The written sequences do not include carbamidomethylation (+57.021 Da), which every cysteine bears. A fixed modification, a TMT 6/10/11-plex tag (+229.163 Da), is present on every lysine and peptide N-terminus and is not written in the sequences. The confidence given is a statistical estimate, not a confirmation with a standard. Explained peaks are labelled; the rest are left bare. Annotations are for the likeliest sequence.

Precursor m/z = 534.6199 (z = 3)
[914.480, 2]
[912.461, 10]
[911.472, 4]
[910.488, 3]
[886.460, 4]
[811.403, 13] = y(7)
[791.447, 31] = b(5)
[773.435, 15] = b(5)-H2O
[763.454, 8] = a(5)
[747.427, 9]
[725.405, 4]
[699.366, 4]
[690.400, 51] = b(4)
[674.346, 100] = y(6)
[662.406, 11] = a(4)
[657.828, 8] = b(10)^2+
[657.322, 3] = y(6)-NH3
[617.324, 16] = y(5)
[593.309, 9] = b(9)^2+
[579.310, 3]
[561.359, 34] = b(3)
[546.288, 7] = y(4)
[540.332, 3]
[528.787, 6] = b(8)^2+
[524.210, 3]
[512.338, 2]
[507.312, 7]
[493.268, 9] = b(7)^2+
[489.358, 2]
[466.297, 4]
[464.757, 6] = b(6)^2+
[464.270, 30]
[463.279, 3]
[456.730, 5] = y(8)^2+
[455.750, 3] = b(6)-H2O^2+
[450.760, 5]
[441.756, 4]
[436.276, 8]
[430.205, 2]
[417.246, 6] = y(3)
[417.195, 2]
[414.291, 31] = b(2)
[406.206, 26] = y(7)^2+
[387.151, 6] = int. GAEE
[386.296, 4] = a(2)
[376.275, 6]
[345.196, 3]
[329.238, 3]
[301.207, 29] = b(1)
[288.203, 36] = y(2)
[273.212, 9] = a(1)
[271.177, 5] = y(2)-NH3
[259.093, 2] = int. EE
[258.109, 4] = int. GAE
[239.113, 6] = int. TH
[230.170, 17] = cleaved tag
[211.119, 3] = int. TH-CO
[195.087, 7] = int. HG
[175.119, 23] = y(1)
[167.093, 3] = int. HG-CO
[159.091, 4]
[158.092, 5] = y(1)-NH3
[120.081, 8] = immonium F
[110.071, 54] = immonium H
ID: ALFETHGAEEIR
Conf.: confident, 99%
Formula: C68[13C]4H113N18[15N]O22
Calculated mass: 1600.8412 Da
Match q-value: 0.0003
Order not fixed by the main ion series: none

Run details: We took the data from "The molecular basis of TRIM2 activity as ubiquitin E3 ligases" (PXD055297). The study's record names Homo sapiens and Mus musculus. Sample details: method: TMT isobaric labelling, high pH reversed-phase fractionation, nanoLC-MS/MS DDA; fraction: fraction 10. The protease here was trypsin. Fragmentation type: HCD.